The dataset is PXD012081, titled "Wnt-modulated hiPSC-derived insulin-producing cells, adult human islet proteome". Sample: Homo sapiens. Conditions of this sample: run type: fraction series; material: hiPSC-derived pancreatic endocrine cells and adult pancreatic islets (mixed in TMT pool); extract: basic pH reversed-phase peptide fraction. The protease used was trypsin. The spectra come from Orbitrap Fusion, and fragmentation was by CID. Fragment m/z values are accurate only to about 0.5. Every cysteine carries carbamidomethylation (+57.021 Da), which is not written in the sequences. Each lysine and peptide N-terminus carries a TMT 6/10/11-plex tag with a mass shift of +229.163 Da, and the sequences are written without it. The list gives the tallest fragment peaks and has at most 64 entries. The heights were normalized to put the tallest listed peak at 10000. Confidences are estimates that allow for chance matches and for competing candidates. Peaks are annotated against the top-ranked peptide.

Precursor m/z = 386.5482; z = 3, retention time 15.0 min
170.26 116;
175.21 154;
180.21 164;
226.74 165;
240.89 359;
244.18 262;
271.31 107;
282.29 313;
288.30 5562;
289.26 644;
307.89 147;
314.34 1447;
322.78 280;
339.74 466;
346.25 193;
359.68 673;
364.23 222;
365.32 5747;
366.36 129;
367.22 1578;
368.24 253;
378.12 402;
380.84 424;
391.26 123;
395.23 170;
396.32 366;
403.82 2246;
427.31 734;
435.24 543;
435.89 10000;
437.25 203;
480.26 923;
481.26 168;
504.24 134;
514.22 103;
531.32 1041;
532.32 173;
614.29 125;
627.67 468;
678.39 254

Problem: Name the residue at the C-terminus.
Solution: That is arginine (R).

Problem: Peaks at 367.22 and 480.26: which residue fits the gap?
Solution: A gap of 113.04 fits leucine or isoleucine (L/I), residue mass 113.08.

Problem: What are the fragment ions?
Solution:
m/z 288.30: y2 +LR
m/z 531.32: y4 +QD
m/z 678.39: y5 +M[Oxidation]
m/z 339.74: y5^2+
m/z 396.32: y6^2+ +L
m/z 367.22: b1 +H
m/z 480.26: b2 +L
m/z 240.89: b2^2+
m/z 314.34: b3^2+ +M[Oxidation]
m/z 435.89: b5^2+ +QD
m/z 368.24: b1 iso1
m/z 481.26: b2 iso1
m/z 532.32: y4 iso1

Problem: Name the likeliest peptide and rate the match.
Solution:
  HLM[Oxidation]QDLR [almost certain]

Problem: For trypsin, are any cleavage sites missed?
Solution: There are none.

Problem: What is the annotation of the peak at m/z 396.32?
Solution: The peak at m/z 396.32 belongs to y6^2+, i.e. the last 6 residues (LMQDLR), charge 2+.